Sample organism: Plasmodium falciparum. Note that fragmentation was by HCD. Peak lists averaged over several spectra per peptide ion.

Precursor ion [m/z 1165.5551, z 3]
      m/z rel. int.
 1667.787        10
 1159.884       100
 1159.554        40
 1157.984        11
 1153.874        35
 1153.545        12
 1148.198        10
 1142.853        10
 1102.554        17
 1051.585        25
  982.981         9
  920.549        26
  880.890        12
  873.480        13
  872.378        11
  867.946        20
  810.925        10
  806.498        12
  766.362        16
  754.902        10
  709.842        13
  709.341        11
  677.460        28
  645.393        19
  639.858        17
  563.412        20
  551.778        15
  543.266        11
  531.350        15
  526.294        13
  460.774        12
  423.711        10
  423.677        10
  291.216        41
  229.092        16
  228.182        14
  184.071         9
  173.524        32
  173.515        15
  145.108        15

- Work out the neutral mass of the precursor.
  Computed: 3493.643 Da. Method: (m/z − 1.00728) × 3.

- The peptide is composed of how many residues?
  Residue count: 25.

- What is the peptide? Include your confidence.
  [+144.1021]-NK[+144.1021]NNNNDSNNNNDNNNNNIMNENK[+144.1021]K[+144.1021] [confident]

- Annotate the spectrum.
  291.22 → y1
563.41 → y2
677.46 → y3
806.50 → y4
920.55 → y5
460.77 → y5^2
1051.59 → y6
526.29 → y6^2
639.86 → y8^2
810.93 → y11^2
867.95 → y12^2
1153.55 → y17^2
531.35 → b2
645.39 → b3
873.48 → b5
1102.55 → b7
551.78 → b7^2
709.34 → b10^2
766.36 → b11^2
880.89 → b13^2
543.27 → b7-NH3^2
872.38 → b13-NH3^2
1159.55 → p-H2O^3
1159.88 → p-NH3^3
229.09 → int(NN)
145.11 → whole tag
709.84 → b10^2 iso1

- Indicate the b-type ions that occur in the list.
  b2, b3, b5, b7, b10, b11 and b13.

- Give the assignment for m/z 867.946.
  mz=867.946; ion=y12^2; description=the last 12 residues (NNNNNIMNENKK), charge 2+